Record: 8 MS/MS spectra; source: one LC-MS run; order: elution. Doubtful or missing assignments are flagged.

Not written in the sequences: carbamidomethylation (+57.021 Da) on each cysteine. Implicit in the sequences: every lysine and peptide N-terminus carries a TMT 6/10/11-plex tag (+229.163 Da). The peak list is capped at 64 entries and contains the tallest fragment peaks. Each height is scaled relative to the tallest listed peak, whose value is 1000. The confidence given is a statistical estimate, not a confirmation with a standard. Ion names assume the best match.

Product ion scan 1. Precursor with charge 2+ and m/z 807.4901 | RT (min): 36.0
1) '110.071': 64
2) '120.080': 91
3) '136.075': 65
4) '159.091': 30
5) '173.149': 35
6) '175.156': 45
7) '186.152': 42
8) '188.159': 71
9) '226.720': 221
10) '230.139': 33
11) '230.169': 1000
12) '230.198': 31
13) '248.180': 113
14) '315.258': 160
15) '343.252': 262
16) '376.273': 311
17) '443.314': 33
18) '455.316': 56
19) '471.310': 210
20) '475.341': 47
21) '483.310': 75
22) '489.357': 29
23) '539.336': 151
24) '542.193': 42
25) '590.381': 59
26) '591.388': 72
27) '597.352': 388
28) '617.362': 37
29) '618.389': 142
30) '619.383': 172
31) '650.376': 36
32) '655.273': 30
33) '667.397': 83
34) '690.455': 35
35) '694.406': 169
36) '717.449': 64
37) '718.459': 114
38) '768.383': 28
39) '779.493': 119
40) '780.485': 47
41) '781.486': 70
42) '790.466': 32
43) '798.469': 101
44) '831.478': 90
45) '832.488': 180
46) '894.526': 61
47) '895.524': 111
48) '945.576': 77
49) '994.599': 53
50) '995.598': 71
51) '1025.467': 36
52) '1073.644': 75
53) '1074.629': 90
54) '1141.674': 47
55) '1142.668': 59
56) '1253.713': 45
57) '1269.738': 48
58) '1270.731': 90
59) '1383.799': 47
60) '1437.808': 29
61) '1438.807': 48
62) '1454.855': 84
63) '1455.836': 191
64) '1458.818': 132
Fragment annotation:
376.273,y1
539.336,y2
667.397,y3
780.485,y4
895.524,y5
994.599,y6
1141.674,y7
1269.738,y8
343.252,b1
471.310,b2
618.389,b3
717.449,b4
832.488,b5
945.576,b6
1073.644,b7
650.376,y3-NH3
315.258,a1
443.314,a2
590.381,a3
120.080,Imm-F
136.075,Imm-Y
230.169,cleaved tag
591.388,a3+i
619.383,b3+i
718.459,b4+i
781.486,y4+i
995.598,y6+i
1142.668,y7+i
1270.731,y8+i
Proposed peptides:
* LQFVN[+0.9840]LQYK as its M+2 isotope - 0.60
* LQFVNLQYK as its M+3 isotope - 0.25

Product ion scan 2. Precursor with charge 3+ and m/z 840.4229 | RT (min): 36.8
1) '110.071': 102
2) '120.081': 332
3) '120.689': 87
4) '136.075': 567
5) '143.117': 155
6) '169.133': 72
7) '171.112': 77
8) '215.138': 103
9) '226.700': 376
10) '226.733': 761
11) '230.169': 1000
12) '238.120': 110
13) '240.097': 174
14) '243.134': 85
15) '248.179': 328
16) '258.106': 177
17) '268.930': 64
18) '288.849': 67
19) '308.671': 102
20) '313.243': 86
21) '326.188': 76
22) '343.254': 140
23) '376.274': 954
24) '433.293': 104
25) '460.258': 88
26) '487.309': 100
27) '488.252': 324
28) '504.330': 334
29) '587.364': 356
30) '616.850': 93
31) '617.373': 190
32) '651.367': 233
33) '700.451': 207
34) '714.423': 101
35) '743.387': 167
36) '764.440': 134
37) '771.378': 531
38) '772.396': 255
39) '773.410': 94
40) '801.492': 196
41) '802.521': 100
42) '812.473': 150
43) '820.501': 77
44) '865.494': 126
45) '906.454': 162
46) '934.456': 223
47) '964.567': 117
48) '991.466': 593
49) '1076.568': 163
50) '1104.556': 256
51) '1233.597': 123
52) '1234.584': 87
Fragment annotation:
376.274,y1
504.330,y2
651.367,y3
326.188,y3^2
764.440,y4
865.494,y5
488.252,b2
771.378,b4
934.456,b5
991.466,b6
1104.556,b7
1233.597,b8
487.309,y2-NH3
587.364,y3-CH4SO
700.451,y4-CH4SO
801.492,y5-CH4SO
964.567,y6-CH4SO
460.258,a2
743.387,a4
906.454,a5
1076.568,a7
136.075,Imm-Y
230.169,cleaved tag
1234.584,b8+i
Proposed peptides:
* EEPWYGIEQEYTLM[+15.9949]QK as its M+1 isotope - 0.99

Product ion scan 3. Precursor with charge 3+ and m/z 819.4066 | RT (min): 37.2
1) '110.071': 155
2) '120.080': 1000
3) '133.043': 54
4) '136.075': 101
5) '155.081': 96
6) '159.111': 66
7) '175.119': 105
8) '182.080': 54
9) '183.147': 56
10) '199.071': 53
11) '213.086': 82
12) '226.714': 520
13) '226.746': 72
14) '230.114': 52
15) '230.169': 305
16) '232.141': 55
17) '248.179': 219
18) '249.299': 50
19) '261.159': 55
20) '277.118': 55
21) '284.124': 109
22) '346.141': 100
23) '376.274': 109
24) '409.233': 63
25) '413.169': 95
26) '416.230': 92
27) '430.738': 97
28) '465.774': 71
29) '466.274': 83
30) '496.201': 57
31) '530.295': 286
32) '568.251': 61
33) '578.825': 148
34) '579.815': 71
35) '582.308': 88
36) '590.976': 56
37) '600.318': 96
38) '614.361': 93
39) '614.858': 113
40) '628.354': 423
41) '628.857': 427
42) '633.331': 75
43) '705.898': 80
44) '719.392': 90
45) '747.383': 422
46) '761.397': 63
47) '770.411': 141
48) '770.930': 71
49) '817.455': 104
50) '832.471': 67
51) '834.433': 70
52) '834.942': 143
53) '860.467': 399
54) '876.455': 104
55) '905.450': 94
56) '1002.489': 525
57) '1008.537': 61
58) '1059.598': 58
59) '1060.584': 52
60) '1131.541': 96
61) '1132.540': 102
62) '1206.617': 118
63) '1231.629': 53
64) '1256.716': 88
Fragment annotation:
175.119,y1
232.141,y2
633.331,y6
761.397,y7
905.450,y9
1002.489,y10
1131.541,y11
416.230,b2
600.318,b4
747.383,b5
860.467,b6
582.308,b4-H2O
719.392,a5
832.471,a6
284.124,EPG internal
120.080,Imm-F
230.169,cleaved tag
1132.540,y11+i
Proposed peptides:
* DAPSFLFESVEPGSQSSNIGR as its M+3 isotope - 0.99

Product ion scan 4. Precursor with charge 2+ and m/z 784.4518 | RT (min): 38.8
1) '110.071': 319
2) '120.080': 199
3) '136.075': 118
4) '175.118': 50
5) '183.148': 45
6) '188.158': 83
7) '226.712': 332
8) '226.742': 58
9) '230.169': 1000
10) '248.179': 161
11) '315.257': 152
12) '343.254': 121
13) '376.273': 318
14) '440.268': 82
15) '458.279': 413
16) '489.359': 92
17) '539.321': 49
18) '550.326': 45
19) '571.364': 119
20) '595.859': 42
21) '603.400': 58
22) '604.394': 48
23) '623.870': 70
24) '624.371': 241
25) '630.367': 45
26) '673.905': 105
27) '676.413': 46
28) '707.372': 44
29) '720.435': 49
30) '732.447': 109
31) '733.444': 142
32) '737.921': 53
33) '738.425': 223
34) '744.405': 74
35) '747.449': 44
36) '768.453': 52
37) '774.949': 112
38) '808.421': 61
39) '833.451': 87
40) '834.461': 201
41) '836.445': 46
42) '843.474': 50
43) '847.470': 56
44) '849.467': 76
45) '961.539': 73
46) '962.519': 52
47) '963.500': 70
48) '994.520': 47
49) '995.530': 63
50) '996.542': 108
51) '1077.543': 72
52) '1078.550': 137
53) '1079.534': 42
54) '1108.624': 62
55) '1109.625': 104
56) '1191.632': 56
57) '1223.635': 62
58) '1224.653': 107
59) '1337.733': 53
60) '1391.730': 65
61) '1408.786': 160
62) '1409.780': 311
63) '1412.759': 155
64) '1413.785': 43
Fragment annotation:
376.273,y1
489.359,y2
603.400,y3
732.447,y4
847.470,y5
994.520,y6
343.254,b1
458.279,b2
571.364,b3
833.451,b5
962.519,b6
440.268,b2-H2O
315.257,a1
120.080,Imm-F
230.169,cleaved tag
604.394,y3+i
733.444,y4+i
834.461,b5+i
995.530,y6+i
996.542,y6+2i
Proposed peptides:
* IDIFDENLK as its M+3 isotope - 0.95

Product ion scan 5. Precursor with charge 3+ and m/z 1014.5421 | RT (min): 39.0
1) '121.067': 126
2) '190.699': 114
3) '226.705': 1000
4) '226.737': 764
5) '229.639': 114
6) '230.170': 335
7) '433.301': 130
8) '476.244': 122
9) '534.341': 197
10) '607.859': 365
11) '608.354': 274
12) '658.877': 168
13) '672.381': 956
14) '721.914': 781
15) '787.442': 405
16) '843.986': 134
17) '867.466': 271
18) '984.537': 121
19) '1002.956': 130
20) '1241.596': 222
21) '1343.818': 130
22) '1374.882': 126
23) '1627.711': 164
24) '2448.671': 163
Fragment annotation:
433.301,y2
534.341,y3
867.466,y6
1241.596,y10
607.859,b7^2
672.381,b8^2
721.914,b9^2
787.442,b10^2
843.986,b11^2
230.170,cleaved tag
608.354,b7^2+i
Proposed peptides:
* KDLGINDEVMLLSDGN[+0.9840]GEFTGK as its M+1 isotope - 0.85

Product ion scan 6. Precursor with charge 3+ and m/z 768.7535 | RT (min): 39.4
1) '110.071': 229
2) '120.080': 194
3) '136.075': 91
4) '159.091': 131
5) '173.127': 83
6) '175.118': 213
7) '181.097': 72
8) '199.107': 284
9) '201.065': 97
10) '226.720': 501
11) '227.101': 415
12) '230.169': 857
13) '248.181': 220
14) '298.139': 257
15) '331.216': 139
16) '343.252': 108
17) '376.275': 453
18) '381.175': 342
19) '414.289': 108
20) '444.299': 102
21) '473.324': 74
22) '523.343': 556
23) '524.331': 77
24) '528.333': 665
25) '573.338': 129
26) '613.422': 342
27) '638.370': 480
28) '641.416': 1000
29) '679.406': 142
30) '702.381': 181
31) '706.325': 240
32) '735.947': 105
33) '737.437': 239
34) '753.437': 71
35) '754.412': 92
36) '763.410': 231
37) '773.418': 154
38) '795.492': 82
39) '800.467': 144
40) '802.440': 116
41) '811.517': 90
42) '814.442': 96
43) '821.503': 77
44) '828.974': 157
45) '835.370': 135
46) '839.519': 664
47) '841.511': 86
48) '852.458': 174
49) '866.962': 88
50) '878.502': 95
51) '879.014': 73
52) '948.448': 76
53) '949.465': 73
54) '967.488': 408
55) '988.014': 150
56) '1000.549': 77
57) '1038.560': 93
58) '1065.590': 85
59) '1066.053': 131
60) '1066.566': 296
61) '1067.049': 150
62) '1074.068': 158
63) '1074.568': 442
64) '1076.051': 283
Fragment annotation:
376.275,y1
523.343,y2
638.370,y3
737.437,y4
852.458,y5
967.488,y6
1066.566,y7
343.252,b1
414.289,b2
528.333,b3
641.416,b4
839.519,b6
821.503,b6-H2O
613.422,a4
811.517,a6
298.139,PEA internal
120.080,Imm-F
230.169,cleaved tag
Proposed peptides:
* LANIPTPEATVDDVDFK as its M+1 isotope - 0.99

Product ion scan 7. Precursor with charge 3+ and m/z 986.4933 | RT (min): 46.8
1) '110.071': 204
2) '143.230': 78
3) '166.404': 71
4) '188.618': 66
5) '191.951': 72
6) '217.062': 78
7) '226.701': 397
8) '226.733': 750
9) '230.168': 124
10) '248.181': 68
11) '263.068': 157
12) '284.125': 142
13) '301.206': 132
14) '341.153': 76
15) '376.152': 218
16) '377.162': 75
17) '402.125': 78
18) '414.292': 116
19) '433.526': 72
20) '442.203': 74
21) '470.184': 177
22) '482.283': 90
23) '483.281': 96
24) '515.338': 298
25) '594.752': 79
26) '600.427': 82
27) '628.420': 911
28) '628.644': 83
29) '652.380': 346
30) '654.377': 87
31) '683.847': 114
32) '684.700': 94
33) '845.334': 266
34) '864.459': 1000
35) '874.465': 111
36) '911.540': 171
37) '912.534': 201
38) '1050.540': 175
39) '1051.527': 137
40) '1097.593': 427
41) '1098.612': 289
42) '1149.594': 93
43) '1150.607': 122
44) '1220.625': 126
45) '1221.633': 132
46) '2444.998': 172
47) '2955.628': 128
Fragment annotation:
482.283,y4
652.380,y6
864.459,y8
1050.540,y10
1149.594,y11
1220.625,y12
301.206,b1
414.292,b2
515.338,b3
628.420,b4
911.540,b7
1097.593,b9
600.427,a4
263.068,DM[+15.9949] internal
284.125,PGE internal
470.184,PGEGE internal
110.071,Imm-H
230.168,cleaved tag
912.534,b7+i
1051.527,y10+i
1098.612,b9+i
1150.607,y11+i
1221.633,y12+i
Proposed peptides:
* AITLPGEGEIMDM[+15.9949]MAVADPDAVHAVR as its M+3 isotope - 0.30
* AITLPGEGEIM[+15.9949]DMMAVADPDAVHAVR as its M+3 isotope - 0.30
* AITLPGEGEIMDMM[+15.9949]AVADPDAVHAVR as its M+3 isotope - 0.25

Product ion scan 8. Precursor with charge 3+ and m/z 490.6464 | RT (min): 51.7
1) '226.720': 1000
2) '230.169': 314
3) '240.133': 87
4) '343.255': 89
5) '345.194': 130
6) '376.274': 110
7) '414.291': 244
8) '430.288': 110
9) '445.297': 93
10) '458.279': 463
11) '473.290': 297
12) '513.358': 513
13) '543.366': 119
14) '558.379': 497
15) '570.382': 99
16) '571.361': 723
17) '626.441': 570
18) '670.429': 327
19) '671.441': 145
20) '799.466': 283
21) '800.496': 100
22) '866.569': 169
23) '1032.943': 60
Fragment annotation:
376.274,y1
445.297,y2
558.379,y3
800.496,y5
345.194,b1
458.279,b2
571.361,b3
670.429,b4
799.466,b5
430.288,a2
543.366,a3
230.169,cleaved tag
671.441,b4+i
Proposed peptides:
* DILVELLS[-18.0106]K - 0.90

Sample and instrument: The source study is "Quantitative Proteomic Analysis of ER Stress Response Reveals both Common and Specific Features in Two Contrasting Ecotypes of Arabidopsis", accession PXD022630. Sample origin: Arabidopsis thaliana. Recorded for this sample: material: whole seedlings. The proteins underwent trypsin digestion. Recorded with HCD fragmentation (instrument: Q Exactive).